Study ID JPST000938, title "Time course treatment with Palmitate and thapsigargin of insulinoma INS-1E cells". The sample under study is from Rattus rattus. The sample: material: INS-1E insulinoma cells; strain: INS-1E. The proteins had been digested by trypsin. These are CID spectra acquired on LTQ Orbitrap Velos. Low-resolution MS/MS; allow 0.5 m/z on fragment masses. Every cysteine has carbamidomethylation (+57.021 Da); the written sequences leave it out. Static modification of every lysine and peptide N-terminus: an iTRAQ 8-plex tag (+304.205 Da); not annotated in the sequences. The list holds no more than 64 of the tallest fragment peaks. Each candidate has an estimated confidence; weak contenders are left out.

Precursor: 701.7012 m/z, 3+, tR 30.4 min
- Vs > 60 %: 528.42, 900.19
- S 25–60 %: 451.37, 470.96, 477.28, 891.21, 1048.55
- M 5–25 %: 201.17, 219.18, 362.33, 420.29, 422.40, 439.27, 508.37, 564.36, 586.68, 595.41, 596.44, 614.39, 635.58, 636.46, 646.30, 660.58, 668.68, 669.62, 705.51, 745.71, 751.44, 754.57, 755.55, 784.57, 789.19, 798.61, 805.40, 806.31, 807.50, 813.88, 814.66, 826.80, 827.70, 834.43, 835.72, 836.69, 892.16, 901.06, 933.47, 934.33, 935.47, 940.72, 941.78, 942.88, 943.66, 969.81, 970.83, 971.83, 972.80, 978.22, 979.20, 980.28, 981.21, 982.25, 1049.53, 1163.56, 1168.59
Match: GDNNEVDDRGLYK, probability 0.99
Mods: only the fixed ones
Calculated monoisotopic mass: 2102.0854 Da
Precursor error: -1.7 ppm
Precursor neutral mass: 2102.082 Da
Peak identities: y6++ = 528.42, b7 = 1048.55, b2 = 477.28, y5++ = 470.96, y1 = 451.37, y11++ = 813.88, b7 isotope = 1049.53, b5 = 834.43, y2 = 614.39, b8 = 1163.56, y8++ = 635.58, y4 = 784.57, b12++ = 826.80, b11++ = 745.71, b9++ = 660.58, b6 = 933.47, y5 = 940.72, b1 = 362.33, b4 = 705.51